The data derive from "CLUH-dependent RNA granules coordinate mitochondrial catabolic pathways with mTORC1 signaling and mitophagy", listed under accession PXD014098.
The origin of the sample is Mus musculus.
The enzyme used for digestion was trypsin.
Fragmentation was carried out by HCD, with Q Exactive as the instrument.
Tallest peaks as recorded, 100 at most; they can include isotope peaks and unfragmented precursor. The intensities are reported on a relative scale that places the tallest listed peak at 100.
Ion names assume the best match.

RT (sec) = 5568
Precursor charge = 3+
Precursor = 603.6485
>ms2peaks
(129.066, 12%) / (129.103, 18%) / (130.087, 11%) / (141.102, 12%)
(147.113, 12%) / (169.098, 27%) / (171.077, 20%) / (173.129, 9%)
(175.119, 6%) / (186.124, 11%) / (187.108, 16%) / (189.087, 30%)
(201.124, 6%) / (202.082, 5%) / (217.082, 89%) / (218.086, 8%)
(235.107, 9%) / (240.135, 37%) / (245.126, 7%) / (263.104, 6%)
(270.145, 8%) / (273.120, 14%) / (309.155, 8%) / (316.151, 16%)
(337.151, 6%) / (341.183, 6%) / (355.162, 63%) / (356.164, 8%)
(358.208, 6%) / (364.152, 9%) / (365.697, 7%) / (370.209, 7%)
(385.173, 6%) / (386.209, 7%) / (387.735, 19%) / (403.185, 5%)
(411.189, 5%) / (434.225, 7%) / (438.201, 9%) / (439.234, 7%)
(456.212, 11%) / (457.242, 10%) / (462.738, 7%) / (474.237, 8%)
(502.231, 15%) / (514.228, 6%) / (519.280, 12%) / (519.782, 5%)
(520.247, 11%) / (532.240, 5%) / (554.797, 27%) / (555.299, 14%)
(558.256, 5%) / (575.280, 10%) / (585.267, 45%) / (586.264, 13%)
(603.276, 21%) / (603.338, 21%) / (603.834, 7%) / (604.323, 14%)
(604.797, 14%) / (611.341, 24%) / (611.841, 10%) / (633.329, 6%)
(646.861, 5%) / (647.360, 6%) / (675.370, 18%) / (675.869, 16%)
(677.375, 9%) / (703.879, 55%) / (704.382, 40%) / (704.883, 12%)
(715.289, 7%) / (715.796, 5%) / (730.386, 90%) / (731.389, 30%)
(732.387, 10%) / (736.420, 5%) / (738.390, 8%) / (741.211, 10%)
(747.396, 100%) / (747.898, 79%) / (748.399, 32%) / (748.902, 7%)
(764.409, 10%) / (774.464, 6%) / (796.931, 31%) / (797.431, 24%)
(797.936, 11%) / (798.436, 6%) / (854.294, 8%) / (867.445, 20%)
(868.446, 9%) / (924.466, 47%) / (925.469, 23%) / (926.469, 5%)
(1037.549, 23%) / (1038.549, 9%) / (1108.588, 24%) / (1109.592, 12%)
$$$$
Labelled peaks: 175.119 y1; 520.247 y6; 633.329 y7; 730.386 y8; 365.697 y8++; 867.445 y9; 434.225 y9++; 924.466 y10; 462.738 y10++; 1037.549 y11; 519.280 y11++; 1108.588 y12; 554.797 y12++; 611.341 y13++; 646.861 y14++; 675.370 y15++; 703.879 y16++; 747.396 y17++; 796.931 y18++; 217.082 b2; 316.151 b3; 403.185 b4; 245.126 y2-NH3; 738.390 y17-H2O++; 385.173 b4-H2O; 189.087 a2; 129.066 internal GA; 169.098 internal VS-H2O; 187.108 internal VS; 202.082 internal SGG; 273.120 internal SGGA; 218.086 b2 isotope; 519.782 y11++ isotope; 555.299 y12++ isotope; 611.841 y13++ isotope; 647.360 y14++ isotope; 675.869 y15++ isotope; 704.382 y16++ isotope; 704.883 y16++ 2nd isotope; 731.389 y8 isotope; 732.387 y8 2nd isotope; 747.898 y17++ isotope; 748.399 y17++ 2nd isotope; 748.902 y17++ 3rd isotope; 797.431 y18++ isotope; 797.936 y18++ 2nd isotope; 798.436 y18++ 3rd isotope; 868.446 y9 isotope; 925.469 y10 isotope; 926.469 y10 2nd isotope; 1038.549 y11 isotope; 1109.592 y12 isotope
Likeliest peptide: TN(deam)VSGGAIALGHPLGGSGSR (strong)
Mods: deamidation on N2
Elemental formula: C75H125N25O27
Precursor mass error: +3.3 ppm
Share of listed intensity explained: 66%
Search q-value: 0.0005
From protein: 3-ketoacyl-CoA thiolase, mitochondrial (Acaa2, Q8BWT1)
Organism: Mus musculus
Residues the ladder does not order: T1-N2, G15-S19